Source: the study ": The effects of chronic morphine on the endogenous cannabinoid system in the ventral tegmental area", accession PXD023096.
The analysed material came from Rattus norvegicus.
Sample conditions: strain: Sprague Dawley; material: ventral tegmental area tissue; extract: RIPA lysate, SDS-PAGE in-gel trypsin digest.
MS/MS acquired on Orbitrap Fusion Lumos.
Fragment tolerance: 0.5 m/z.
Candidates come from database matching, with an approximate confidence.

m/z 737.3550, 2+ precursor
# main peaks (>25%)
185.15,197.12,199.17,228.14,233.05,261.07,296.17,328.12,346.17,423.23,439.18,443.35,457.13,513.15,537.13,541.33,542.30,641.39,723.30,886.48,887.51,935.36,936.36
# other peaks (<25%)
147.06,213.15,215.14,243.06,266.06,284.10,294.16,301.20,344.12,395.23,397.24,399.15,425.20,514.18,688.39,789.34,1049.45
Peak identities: 935.36 is y7, 723.30 is y5, 199.17 is b2, 936.36 is y7+i, 423.23 is y3, 537.13 is y4, 294.16 is b3-18, 1049.45 is y8, 397.24 is a4, 147.06 is y1, 284.10 is a3, 425.20 is b4
Peptide candidates:
#1 (-17.03)-QSIINPDWNFEK - 99%
Modifications: ammonia loss on the N-terminus
Theoretical neutral mass: 1472.6936 Da
Matched intensity: 26%
Stretches of unproven order: Q1-S2, P6-D7, F10-E11